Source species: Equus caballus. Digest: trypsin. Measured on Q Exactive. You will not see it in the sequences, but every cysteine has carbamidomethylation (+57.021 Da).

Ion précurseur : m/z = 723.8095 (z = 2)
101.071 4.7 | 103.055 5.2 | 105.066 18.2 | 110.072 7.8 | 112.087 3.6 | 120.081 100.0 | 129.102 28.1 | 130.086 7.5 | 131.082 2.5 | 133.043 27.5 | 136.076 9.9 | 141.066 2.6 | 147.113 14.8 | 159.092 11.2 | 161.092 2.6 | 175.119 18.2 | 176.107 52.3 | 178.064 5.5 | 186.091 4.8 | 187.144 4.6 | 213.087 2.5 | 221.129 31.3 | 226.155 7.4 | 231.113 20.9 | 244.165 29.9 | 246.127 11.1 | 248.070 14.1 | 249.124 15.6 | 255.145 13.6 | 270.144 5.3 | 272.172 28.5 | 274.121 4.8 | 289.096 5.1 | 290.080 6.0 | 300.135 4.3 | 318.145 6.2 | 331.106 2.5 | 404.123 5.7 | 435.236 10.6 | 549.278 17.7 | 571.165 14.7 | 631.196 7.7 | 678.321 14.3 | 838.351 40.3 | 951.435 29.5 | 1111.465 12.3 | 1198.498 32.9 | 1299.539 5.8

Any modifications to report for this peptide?
No modification to report.

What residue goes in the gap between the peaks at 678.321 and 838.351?
Gap: 160.030 | Match: cysteine (C) with carbamidomethylation | Residue mass: 160.031

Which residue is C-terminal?
R, that is, arginine.

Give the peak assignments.
y1 (175.119), y2 (272.172), y3 (435.236), y4 (549.278), y5 (678.321), y6 (838.351), y7 (951.435), y8 (1111.465), y9 (1198.498), y10 (1299.539), b2 (249.124), y2-17 (255.145), b2-18 (231.113), b3-18 (318.145), a2 (221.129), CL-28 internal (246.127), SC internal (248.070), CL internal (274.121), CE internal (290.080), CEN internal (404.123), imm(R-17) (112.087), imm(F) (120.081), imm(C(cam)) (133.043), imm(Y) (136.076)

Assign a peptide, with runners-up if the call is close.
{"FTSCLCENYPR": "99%"}

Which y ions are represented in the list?
y1, y2, y3, y4, y5, y6, y7, y8, y9 and y10.

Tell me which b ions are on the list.
b2.